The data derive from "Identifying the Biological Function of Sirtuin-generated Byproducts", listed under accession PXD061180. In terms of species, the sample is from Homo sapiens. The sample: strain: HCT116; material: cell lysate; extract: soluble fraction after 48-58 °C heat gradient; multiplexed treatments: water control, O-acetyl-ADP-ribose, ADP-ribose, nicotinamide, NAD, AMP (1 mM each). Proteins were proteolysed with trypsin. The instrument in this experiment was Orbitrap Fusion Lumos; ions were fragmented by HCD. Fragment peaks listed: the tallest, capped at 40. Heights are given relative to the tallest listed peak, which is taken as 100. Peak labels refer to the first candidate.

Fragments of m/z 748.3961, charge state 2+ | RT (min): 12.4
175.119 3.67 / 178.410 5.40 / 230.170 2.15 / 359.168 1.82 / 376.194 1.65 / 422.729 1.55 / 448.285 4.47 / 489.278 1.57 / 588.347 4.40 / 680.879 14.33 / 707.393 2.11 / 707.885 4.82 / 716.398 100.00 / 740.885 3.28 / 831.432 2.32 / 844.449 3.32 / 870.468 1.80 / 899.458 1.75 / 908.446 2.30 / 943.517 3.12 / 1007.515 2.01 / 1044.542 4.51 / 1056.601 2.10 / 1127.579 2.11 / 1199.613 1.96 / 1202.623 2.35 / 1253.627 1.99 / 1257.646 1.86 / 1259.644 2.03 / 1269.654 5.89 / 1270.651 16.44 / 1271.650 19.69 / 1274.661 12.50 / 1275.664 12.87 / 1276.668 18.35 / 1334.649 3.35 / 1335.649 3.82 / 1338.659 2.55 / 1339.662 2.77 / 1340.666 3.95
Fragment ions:
175.119	y1
376.194	y3
489.278	y4
588.347	y5
831.432	y7
1044.542	y9
908.446	b5
1007.515	b6
359.168	y3-NH3
844.449	b5-CH4SO
943.517	b6-CH4SO
1056.601	b7-CH4SO
716.398	precursor-CH4SO^2
Candidate sequences:
1. [TMTpro]-M[Oxidation]NVNEVISNR (very likely)
Mods: a TMTpro tag on the N-terminus and oxidation on M1
Elemental formula: C55[13C]7H107N17[15N]2O21S
Calculated mass: 1494.7785 Da
Precursor error: -0.6 ppm
Share of listed intensity explained: 46%
Bond coverage: 6 of 9
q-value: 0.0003
Protein: Fumarate hydratase, mitochondrial (FH, P07954)
Location: 151-160
Species: Homo sapiens
Specificity: one end was not made by the enzyme
Residues the ladder does not order: N2-V3, N4-E5, S8-N9